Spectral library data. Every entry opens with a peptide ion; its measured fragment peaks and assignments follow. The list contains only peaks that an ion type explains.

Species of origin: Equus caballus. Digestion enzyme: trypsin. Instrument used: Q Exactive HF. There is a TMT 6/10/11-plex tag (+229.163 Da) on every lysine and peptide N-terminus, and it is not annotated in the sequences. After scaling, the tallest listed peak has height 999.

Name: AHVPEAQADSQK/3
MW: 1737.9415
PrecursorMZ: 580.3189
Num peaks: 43
110.072 30 Imm-H
159.077 19 internal AD-28
172.108 28 internal AQ-28
187.071 27 internal AD
199.108 184 internal PE-28
200.103 92 internal AQ
219.636 28 b2^2+
227.103 362 internal PE
230.170 204 intact tag
237.134 25 internal HV
269.170 61 b3^2+
273.212 49 a1
298.140 284 internal PEA
301.207 179 b1
317.697 47 b4^2+
376.276 327 y1
382.219 178 b5^2+
410.271 133 a2
417.737 124 b6^2+
426.199 96 internal PEAQ
438.266 999 b2
481.767 46 b7^2+
487.308 99 y2-17
504.335 151 y2
509.340 202 a3
537.335 997 b3
573.357 19 y3-18
591.366 357 y3
612.262 24 internal PEAQAD
688.383 22 y4-18
706.393 346 y4
735.435 31 a5
759.420 34 y5-18
763.430 69 b5
777.430 268 y5
806.472 39 a6
834.468 100 b6
888.463 69 y6-17
905.491 51 y6
959.502 22 y7-17
976.528 54 y7
1088.545 28 y8-17
1105.571 24 y8
Match confidence: confident, 99%

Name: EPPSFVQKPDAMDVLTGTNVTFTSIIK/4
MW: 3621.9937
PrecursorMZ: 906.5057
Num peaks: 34
120.081 195 Imm-F
186.124 46 internal NV-28
201.121 38 internal VT
214.119 46 internal NV
216.100 57 internal TN
221.129 107 internal TF-28
230.170 286 intact tag
249.125 83 internal TF
331.220 84 a1
359.213 355 b1
376.276 631 y1
489.360 999 y2
530.192 122 internal PDAMD
602.441 240 y3
629.260 33 internal PDAMDV
640.350 40 b4
686.406 591 b8^2+
689.476 342 y4
787.419 88 b5
790.523 308 y5
792.453 215 b10^2+
827.964 56 b11^2+
886.487 46 b6
893.484 71 b12^2+
937.592 177 y6
950.998 663 b13^2+
1000.532 465 b14^2+
1038.640 246 y7
1057.074 315 b15^2+
1098.594 59 b16-18^2+
1107.598 100 b16^2+
1136.109 57 b17^2+
1186.632 41 b18^2+
1243.654 69 b19^2+
Match confidence: confident, 99%